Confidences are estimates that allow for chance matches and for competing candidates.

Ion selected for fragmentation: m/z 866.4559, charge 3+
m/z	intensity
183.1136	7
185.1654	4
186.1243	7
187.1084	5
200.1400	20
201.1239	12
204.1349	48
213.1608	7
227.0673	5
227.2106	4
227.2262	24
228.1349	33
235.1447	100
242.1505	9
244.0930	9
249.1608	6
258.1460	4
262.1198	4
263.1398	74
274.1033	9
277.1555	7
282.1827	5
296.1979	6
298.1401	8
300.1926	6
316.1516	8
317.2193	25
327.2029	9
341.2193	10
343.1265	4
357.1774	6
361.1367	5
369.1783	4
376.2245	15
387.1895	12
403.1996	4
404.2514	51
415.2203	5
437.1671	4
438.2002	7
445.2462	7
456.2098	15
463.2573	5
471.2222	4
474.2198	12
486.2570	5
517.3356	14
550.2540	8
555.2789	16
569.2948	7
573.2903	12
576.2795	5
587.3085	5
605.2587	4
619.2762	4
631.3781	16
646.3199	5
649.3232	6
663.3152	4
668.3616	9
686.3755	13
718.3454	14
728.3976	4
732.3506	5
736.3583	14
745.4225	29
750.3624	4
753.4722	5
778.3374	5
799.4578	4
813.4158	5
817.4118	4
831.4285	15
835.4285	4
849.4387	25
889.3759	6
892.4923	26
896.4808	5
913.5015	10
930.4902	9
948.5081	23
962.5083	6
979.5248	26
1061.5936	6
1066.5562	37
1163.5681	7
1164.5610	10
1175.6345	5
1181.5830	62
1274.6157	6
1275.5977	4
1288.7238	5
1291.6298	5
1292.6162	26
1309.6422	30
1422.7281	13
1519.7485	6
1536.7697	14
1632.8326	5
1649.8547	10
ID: VYLSADSLVLNLQDSSFNNLSLGK
Estimated probability: 99%
Other contenders: none found
Monoisotopic mass: 2596.3384 Da
Mass error: +2.9 ppm
Share of listed intensity explained: 80%
Bonds covered: 20 of 23
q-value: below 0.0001
Protein: Prohibitin-2a isoform X1 (phb2a, A0AC58GFD7)
Position in protein: 279-302
Protein's organism: Danio rerio
Fragment matches: 235.1447 = a2; 263.1398 = b2; 1181.5830 = y11; 404.2514 = y4; 204.1349 = y2; 1066.5562 = y10; 228.1349 = LN internal; 1309.6422 = y12; 745.4225 = y7; 892.4923 = y8; 1292.6162 = y12-NH3; 979.5248 = y9; 317.2193 = y3; 849.4387 = b8; 948.5081 = b9; 200.1400 = LN-CO internal; 631.3781 = y6; 376.2245 = b3; 831.4285 = b8-H2O; 718.3454 = b7-H2O; 1536.7697 = y14; 517.3356 = y5; 736.3583 = b7; 1422.7281 = y13; 387.1895 = LSAD internal; 201.1239 = LS internal; 1649.8547 = y15; 1164.5610 = y11-NH3; 341.2193 = LNL internal; 244.0930 = QD internal; 242.1505 = LQ internal; 930.4902 = b9-H2O; 274.1033 = SAD internal; 327.2029 = VLN internal; 298.1401 = DSL-H2O internal; 316.1516 = DSL internal; 186.1243 = y2-H2O; 445.2462 = b4-H2O; 183.1136 = LS-H2O internal; 213.1608 = LV internal; 277.1555 = YL internal; 1163.5681 = y11-H2O; 1061.5936 = b10; 249.1608 = YL-CO internal; 1519.7485 = y14-NH3; 300.1926 = y3-NH3; 649.3232 = b6; 357.1774 = LQD internal; 1632.8326 = y15-NH3; 646.3199 = y12-H2O²⁺; 415.2203 = DSLV internal; 361.1367 = SADS internal; 463.2573 = b4; 1175.6345 = b11; 187.1084 = y2-NH3; 1288.7238 = b12; 1291.6298 = y12-H2O; 728.3976 = y7-NH3; 185.1654 = LV-CO internal; 471.2222 = NLQD internal; 437.1671 = DSSF internal; 262.1198 = FN internal; 258.1460 = SLG internal

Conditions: Biological source: Danio rerio. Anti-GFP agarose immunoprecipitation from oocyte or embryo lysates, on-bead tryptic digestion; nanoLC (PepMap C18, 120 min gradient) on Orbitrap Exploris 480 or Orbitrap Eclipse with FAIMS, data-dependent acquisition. The peptides come from proteins digested with trypsin. The peptide ions were fragmented by HCD.